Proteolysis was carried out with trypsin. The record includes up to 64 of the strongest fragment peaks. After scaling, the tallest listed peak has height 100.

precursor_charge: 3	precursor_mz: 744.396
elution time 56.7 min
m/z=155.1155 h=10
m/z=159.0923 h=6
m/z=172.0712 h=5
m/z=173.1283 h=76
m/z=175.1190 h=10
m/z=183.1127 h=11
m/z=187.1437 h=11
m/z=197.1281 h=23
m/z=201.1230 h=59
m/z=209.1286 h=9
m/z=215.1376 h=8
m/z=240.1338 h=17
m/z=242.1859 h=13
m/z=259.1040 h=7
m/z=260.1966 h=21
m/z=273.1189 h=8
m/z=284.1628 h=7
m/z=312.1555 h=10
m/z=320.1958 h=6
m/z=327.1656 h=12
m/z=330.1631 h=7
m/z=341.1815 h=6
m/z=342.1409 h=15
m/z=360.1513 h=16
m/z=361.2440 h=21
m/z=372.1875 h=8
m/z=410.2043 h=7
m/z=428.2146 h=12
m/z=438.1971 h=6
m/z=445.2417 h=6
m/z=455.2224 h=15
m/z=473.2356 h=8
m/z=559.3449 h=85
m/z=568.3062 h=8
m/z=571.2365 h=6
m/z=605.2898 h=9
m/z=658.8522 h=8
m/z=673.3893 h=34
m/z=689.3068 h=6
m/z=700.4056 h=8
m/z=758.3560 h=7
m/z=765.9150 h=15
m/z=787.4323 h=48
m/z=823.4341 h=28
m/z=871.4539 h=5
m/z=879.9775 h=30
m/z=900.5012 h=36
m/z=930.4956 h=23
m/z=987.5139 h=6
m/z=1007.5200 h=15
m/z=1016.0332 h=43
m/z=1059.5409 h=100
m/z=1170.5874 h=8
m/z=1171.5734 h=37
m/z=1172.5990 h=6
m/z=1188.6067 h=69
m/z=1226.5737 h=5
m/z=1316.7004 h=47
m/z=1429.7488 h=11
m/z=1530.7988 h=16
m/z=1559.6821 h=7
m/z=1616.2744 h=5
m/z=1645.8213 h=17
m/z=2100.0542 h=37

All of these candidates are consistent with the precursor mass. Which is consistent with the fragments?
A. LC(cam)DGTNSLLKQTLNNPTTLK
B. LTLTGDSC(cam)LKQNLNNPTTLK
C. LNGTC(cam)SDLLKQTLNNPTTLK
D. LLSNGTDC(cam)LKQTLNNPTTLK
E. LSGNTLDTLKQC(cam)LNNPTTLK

Pick E, LSGNTLDTLKQC(cam)LNNPTTLK. Matched b and y ions: 7 for A, 8 for B, 7 for C, 9 for D and 19 for E.

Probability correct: 0.99
Ions assigned: {"internal GN": 172.0712, "a2": 173.1283, "b2-H2O": 183.1127, "internal TL-CO": 187.1437, "internal TL-H2O": 197.1281, "b2": 201.1230, "internal TL": 215.1376, "b3-H2O": 240.1338, "y2-H2O": 242.1859, "internal SGN": 259.1040, "y2": 260.1966, "internal GNT": 273.1189, "internal TLD-H2O": 312.1555, "internal TLD": 330.1631, "internal SGNT": 360.1513, "y3": 361.2440, "b4": 372.1875, "a5": 445.2417, "b5-H2O": 455.2224, "b5": 473.2356, "y5": 559.3449, "b6-H2O": 568.3062, "y11++": 658.8522, "y6": 673.3893, "y13++": 765.9150, "y7": 787.4323, "y14++": 823.4341, "y15-NH3++": 871.4539, "y15++": 879.9775, "y8": 900.5012, "y16++": 930.4956, "y17++": 987.5139, "y18-NH3++": 1007.5200, "y18++": 1016.0332, "y19++": 1059.5409, "y10-H2O": 1170.5874, "y10-NH3": 1171.5734, "y10": 1188.6067, "y11": 1316.7004, "y19-H2O": 2100.0542}